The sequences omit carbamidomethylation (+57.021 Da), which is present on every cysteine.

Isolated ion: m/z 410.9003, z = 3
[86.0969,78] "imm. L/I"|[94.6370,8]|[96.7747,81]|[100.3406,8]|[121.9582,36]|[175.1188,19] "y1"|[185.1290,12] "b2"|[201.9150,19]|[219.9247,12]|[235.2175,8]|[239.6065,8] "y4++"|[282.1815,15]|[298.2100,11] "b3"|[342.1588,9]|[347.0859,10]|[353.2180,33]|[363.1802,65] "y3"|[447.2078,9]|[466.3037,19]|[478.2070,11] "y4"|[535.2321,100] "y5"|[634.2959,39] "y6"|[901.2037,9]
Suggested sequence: LAIISVVGDGMR [99%]
Modified residues: none
Precursor error: -0.9 ppm
Bonds covered: 7 of 11
Protein match: Bifunctional aspartokinase/homoserine dehydrogenase 1 (thrA, P00561)
Position in protein: 396-407
Taxon: Escherichia coli

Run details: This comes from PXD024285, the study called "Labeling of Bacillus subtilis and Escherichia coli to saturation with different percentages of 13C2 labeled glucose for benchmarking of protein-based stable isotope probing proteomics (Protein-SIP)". The study covers Escherichia coli and Bacillus subtilis subsp. subtilis 6051-HGW. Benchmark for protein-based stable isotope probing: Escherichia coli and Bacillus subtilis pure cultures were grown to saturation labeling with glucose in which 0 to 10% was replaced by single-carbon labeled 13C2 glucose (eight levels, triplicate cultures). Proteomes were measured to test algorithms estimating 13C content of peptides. Conditions of this sample: strain: K12; material: cells; medium: M9 minimal medium with glucose; treatment: glucose-2-13C labeling; dose: 0% 13C2 glucose (natural abundance). The digesting enzyme was trypsin. Spectra were acquired by HCD fragmentation; the instrument was Q Exactive Plus.